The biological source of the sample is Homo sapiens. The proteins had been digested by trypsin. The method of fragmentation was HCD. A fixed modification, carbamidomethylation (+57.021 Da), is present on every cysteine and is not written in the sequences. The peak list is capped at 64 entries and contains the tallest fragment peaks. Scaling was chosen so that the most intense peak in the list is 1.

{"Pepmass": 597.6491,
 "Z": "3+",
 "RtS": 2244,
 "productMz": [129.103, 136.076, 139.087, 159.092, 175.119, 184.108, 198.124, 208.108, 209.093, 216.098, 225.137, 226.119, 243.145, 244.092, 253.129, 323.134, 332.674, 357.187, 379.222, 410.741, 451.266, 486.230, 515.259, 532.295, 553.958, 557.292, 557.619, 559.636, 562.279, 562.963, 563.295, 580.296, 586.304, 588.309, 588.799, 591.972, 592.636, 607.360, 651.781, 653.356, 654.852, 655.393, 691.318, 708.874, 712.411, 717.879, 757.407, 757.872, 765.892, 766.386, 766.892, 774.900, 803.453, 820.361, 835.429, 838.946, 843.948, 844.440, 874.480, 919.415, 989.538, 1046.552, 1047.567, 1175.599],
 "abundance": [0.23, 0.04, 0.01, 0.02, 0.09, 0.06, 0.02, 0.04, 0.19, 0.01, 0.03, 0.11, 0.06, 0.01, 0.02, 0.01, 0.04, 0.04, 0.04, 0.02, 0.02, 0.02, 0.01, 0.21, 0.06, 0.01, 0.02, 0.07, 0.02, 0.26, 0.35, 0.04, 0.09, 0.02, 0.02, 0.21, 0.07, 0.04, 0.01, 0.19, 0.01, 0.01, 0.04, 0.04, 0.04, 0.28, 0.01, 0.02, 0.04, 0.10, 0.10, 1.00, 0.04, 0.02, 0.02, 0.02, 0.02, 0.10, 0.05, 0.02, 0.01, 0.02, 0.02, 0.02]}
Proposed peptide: NKNELEGWGRGVYIR
Reliability: 0.99
Runners-up: none found
Molecular formula: C79H123N25O23 | Precursor error: +1.7 ppm | From protein: Voltage-dependent L-type calcium channel subunit beta-1 (CACNB1, Q02641) | Protein's organism: Homo sapiens | Precursor neutral mass: 1789.925 Da | Order not shown by the fragments: L5-E6, G7-W8, G9-R10, G11-V12, Y13-I14
Peak annotations: 175.119 -> y1 +R; 451.266 -> y3 +YI; 607.360 -> y5 +GV; 410.741 -> y7 2+ +GR; 532.295 -> y9 2+ +GW; 653.356 -> y11 2+ +LE; 717.879 -> y12 2+ +E; 774.900 -> y13 2+ +N; 838.946 -> y14 2+ +K; 559.636 -> y14 3+; 243.145 -> b2 +NK; 357.187 -> b3 +N; 486.230 -> b4 +E; 803.453 -> y7-NH3; 989.538 -> y8-NH3; 1046.552 -> y9-NH3; 1175.599 -> y10-NH3; 708.874 -> y12-H2O 2+; 765.892 -> y13-H2O 2+; 766.386 -> y13-NH3 2+; 225.137 -> b2-H2O; 226.119 -> b2-NH3; 591.972 -> parent-NH3 3+; 216.098 -> int NE-CO; 244.092 -> int NE; 136.076 -> imm. Y; 159.092 -> imm. W; 766.892 -> y13-NH3 2+ M+1